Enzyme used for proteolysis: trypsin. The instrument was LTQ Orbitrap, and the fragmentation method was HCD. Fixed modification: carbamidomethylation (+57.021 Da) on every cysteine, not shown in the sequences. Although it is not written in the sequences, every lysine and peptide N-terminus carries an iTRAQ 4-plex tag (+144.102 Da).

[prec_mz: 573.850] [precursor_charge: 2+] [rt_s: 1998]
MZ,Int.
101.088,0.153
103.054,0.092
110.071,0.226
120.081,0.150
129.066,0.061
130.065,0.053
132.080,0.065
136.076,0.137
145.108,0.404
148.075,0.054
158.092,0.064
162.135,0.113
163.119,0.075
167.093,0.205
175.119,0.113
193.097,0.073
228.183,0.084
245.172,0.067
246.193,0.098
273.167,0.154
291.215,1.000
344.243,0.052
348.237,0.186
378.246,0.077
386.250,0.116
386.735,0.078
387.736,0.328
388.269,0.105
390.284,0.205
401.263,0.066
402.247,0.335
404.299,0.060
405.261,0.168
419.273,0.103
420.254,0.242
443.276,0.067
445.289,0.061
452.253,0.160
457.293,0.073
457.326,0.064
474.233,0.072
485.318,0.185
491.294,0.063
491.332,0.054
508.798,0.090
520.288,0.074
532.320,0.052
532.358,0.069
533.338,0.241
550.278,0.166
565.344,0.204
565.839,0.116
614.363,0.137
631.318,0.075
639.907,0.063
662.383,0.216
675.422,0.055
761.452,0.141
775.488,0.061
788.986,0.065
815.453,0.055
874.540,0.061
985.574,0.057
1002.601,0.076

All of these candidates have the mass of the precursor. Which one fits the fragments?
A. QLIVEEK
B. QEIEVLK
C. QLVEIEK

It is C, QLVEIEK. Matched b and y ions per candidate: 6 for A, 4 for B and 10 for C.

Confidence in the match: high, 99%
Ion assignments: {"whole tag": 145.108, "a1": 245.172, "b1": 273.167, "y1": 291.215, "b2": 386.250, "y2-18": 402.247, "y2": 420.254, "a3": 457.326, "b3": 485.318, "y3": 533.338, "parent-17^2": 565.344, "b4": 614.363, "y4": 662.383, "y5": 761.452, "y6": 874.540}